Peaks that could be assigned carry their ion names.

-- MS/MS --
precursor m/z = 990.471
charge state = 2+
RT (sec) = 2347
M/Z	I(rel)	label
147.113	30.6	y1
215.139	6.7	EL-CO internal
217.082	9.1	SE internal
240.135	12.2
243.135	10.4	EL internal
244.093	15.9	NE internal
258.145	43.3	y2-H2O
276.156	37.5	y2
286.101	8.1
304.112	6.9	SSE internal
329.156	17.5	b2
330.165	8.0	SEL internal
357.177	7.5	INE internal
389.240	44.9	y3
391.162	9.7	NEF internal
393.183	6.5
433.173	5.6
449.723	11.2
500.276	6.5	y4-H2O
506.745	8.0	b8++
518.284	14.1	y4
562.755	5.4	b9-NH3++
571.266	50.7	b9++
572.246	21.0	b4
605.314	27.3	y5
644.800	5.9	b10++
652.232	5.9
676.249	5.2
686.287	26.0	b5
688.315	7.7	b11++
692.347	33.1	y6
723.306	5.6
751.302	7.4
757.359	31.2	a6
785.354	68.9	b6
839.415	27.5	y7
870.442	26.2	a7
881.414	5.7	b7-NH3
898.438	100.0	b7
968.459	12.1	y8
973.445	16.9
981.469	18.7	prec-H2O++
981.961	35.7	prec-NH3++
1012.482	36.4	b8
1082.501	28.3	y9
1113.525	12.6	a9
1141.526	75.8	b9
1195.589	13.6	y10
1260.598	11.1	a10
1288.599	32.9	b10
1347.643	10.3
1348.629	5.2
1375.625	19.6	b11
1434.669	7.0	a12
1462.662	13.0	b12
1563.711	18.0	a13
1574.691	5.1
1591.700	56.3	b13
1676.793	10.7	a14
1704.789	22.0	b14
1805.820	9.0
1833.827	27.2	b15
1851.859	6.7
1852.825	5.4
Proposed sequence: [Carbamidomethyl]-RDNENVINEFSSELEK [0.50]; RD[Carbamidomethyl]NENVINEFSSELEK [0.10]; none of these [0.40]
Positional isomers that this scan does not fully resolve.
Observed mass: 1978.927 Da

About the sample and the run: Taxon: Sus scrofa domesticus. Experimental condition: material: decellularized heart extracellular matrix hydrogel. Protein cleavage by trypsin. The peptide ions were fragmented by HCD; the mass spectrometer was Q Exactive HF.